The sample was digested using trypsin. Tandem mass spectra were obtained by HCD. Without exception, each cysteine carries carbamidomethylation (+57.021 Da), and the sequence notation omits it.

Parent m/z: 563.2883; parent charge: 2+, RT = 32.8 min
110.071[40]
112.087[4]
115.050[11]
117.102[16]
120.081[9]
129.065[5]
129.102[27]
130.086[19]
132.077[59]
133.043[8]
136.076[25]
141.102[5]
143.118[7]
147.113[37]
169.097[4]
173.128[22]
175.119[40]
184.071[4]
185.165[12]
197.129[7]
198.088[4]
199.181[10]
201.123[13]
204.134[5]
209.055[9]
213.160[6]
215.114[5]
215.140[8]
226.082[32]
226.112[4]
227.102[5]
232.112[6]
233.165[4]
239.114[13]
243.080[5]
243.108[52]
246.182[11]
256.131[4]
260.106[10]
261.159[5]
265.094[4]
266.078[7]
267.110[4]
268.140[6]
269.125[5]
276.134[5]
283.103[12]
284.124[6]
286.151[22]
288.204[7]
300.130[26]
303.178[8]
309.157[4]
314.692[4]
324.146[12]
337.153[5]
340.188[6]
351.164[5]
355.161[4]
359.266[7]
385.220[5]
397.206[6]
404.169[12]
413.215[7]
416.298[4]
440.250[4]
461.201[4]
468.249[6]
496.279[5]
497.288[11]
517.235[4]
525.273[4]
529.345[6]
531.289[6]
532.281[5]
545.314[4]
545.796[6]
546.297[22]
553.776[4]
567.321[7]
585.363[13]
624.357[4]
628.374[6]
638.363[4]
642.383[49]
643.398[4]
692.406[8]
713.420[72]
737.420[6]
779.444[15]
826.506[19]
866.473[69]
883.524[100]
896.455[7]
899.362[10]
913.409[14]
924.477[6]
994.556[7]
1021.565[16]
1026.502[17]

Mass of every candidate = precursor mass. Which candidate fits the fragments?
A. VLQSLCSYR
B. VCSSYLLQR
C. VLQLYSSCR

Answer: B
Count the b and y ions that match: 4 for A, 8 for B and 4 for C.

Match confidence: 99%
Identified fragments:
175.119	y1
303.178	y2
529.345	y4
692.406	y5
779.444	y6
866.473	y7
1026.502	y8
260.106	b2
286.151	y2-NH3
232.112	a2
112.087	immonium R-NH3
133.043	immonium C(cam)
136.076	immonium Y